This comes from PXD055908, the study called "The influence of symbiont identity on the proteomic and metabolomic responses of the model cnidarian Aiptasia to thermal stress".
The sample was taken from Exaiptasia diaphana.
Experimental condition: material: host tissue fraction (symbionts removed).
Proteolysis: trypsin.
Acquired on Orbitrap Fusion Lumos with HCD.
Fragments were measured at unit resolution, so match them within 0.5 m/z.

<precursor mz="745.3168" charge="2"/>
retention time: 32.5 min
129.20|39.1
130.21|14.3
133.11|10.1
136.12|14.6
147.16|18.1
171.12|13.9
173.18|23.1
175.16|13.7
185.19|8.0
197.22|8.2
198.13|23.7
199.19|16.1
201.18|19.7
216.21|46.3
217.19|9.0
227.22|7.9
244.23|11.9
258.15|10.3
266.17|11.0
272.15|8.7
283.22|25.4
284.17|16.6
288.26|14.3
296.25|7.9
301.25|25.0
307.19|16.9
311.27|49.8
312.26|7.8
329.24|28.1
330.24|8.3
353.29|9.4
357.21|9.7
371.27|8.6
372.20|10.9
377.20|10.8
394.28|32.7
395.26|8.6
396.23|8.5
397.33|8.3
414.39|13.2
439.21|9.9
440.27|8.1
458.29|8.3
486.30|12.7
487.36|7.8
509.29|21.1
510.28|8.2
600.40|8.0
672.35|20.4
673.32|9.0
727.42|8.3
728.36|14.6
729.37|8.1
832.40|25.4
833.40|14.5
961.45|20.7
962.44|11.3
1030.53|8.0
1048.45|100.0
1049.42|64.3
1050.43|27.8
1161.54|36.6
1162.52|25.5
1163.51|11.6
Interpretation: GASLISEC(cam)YDSC(cam)K
Confidence: 99%
Error: -2.3 ppm
Intensity explained: 61%
Observed mass: 1488.619 Da
Stretches of unproven order: G1-S3
Fragment annotation: 129.20 -> b2 or y1-H2O, 136.12 -> immonium Y, 147.16 -> y1, 198.13 -> b3-H2O, 216.21 -> b3, 301.25 -> a4, 307.19 -> y2, 311.27 -> b4-H2O, 329.24 -> b4, 377.20 -> y3-NH3, 394.28 -> y3, 395.26 -> y3 13C, 414.39 -> a5, 509.29 -> y4, 510.28 -> y4 13C, 672.35 -> y5, 673.32 -> y5 13C, 832.40 -> y6, 833.40 -> y6 13C, 961.45 -> y7, 962.44 -> y7 13C, 1030.53 -> y8-H2O, 1048.45 -> y8, 1049.42 -> y8 13C, 1161.54 -> y9, 1162.52 -> y9 13C